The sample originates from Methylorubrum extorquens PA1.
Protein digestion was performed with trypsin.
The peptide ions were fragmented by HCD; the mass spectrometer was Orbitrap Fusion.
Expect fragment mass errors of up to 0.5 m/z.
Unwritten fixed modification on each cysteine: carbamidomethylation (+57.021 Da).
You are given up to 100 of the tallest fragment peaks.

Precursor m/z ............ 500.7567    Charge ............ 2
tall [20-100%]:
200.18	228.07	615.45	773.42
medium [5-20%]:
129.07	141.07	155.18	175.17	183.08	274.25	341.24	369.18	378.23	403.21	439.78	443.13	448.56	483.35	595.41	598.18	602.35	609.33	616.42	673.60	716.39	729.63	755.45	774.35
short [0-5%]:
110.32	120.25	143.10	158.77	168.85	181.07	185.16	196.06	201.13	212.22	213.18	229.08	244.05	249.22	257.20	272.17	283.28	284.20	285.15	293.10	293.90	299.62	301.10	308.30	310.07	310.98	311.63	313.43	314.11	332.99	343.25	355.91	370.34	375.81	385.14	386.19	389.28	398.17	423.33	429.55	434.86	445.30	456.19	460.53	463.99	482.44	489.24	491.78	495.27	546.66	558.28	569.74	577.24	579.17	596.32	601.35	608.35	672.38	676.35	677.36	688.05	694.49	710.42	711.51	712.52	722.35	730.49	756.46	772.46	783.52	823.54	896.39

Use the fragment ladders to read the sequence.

Since the precursor at m/z 500.7567 has charge 2+, its neutral mass is 999.499 Da.

y ladder, starting at 19.018 for water plus a proton, read from the C-terminus:
y1 175.17: +156.15 = R
y2 274.25: +99.08 = V
y3 403.21: +128.96 = E
y5 615.45: +212.24 = a mass that would fit D + P, or L/I + V
y6 716.39: +100.94 = T
y7 773.42: +57.03 = G
Last y ion to whole peptide (MH+): 227.09 = a mass that would fit A + R, or K/Q + V, or L/I + N

Starting from a proton (1.007), the b series reads from the N-terminus:
b2 228.07: +227.06 = a mass that would fit A + R, or K/Q + V, or L/I + N
b3 285.15: +57.08 = G
b5 483.35: +198.20 = a mass that would fit P + T, or V + V

Joining the ladders at b 483.35 and y 615.45: 97.29 = P
Joining the ladders at b 483.35 and y 403.21: 114.95 = D

Result: <227.06>GTPDEVR, incomplete where a mass is shown.

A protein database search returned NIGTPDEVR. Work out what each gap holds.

Gap 227.06 -> NI (227.127)
The peptide's calculated mass is 999.499 Da.

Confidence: 99%
Peak annotations:
200.18: a2
773.42: y7
615.45: y5
228.07: b2
774.35: y7 isotope
755.45: y7-H2O
175.17: y1
716.39: y6
369.18: b4-NH3
274.25: y2
403.21: y3
483.35: b5
616.42: y5 isotope
285.15: b3
370.34: b4-NH3 isotope